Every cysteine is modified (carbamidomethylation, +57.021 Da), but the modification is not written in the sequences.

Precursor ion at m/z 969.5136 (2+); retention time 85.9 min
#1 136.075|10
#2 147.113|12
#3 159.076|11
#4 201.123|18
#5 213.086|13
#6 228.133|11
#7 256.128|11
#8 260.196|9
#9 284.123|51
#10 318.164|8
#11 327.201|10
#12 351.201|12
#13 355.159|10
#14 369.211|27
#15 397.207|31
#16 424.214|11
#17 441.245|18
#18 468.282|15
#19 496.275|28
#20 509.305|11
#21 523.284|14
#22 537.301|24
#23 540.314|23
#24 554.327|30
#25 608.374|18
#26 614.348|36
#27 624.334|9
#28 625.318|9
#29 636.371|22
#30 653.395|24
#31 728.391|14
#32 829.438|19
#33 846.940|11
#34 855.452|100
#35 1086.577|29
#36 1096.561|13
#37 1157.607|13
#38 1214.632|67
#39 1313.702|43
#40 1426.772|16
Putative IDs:
  EVPN[Deamidated]AIVGAGTVTNPEQLK [95%]
Modifications: deamidation on N4 | Formula: C84H140N22O30 | Calculated mass: 1937.0106 Da | Error: +1.1 ppm | Matched intensity: 64% | Backbone bonds with an ion: 11 of 18 | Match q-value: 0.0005 | Order taken from the database: E1-V2, P3-A5, G10-V12, P15-Q17
Peak labels:
m/z 147.113: y1
m/z 159.076: int. GT
m/z 201.123: a2
m/z 213.086: int. PN[Deamidated]
m/z 228.133: int. VGA
m/z 260.196: y2
m/z 284.123: int. PN[Deamidated]A
m/z 355.159: int. PEQ
m/z 397.207: int. PN[Deamidated]AI
m/z 496.275: int. PN[Deamidated]AIV
m/z 614.348: y5
m/z 625.318: b6
m/z 728.391: y6
m/z 829.438: y7
m/z 846.940: y17-NH3²⁺
m/z 855.452: y17²⁺
m/z 1086.577: y10
m/z 1157.607: y11
m/z 1214.632: y12
m/z 1313.702: y13
m/z 1426.772: y14

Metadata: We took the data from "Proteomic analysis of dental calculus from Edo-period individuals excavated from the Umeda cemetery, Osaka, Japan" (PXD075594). Calculus (<10 mg) decalcified with EDTA (Tryps-IN protocol); EDTA supernatant and washed pellet fractions digested with trypsin and Lys-C, C18 StageTip cleanup; LC-MS/MS on Orbitrap Q Exactive Plus. Recorded for this sample: organism: Homo sapiens; material: dental calculus (archaeological). Digested with trypsin. Instrument: Q Exactive Plus (fragmentation by HCD).